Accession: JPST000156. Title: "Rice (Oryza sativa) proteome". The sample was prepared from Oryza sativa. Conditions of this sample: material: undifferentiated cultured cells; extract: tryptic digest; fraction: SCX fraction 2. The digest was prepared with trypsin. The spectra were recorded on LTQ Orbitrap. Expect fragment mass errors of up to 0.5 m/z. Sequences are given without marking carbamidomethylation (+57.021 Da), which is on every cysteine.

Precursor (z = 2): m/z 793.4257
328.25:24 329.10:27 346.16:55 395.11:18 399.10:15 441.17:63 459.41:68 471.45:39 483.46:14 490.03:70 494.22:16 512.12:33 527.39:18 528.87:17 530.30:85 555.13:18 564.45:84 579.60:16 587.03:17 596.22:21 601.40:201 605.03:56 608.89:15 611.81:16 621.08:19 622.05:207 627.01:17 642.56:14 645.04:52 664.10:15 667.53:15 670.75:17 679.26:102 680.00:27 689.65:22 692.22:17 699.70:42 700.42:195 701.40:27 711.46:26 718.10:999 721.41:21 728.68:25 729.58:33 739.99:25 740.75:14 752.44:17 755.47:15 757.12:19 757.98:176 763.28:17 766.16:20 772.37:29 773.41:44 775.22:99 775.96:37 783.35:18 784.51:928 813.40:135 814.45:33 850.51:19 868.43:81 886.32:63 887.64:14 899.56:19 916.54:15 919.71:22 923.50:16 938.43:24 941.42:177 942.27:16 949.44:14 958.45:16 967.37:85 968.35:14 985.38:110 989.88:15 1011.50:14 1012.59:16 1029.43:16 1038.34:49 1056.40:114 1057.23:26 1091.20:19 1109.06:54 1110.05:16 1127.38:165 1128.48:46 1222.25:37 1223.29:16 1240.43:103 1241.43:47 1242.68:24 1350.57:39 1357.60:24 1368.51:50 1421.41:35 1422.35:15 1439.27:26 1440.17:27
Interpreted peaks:
- y3 +QAK, 346.16
- y5 +AI, 530.30
- y6 +A, 601.40
- y7 +V, 700.42
- y8 +L, 813.40
- y9 +K, 941.42
- y9^2, 471.45
- y12 +DAD, 1242.68
- y12^2, 622.05
- y13 +D, 1357.60
- y13^2, 679.26
- b6, 645.04
- b7 +K, 773.41
- b8 +L, 886.32
- b9 +V, 985.38
- b10 +A, 1056.40
- b11 +A, 1127.38
- b12 +I, 1240.43
- b13 +Q, 1368.51
- y3-18, 328.25
- y3-17, 329.10
- b5-18, 512.12
- b8-18, 868.43
- b9-18, 967.37
- b13-18, 1350.57
- y11^2 or b11^2, 564.45
- parent-18^2, 784.51
- y7+i, 701.40
- y8+i, 814.45
- y9+i, 942.27
- b10+i, 1057.23
- b11+i, 1128.48
- b12+i, 1241.43
ID: EVDDADKLVAAIQAK (confidence 99%)
Molecular formula: C68H116N18O25 | Calculated mass: 1584.8359 Da | Mass error: +0.6 ppm | Matched intensity: 55% | Cleavages seen: 10 of 14 | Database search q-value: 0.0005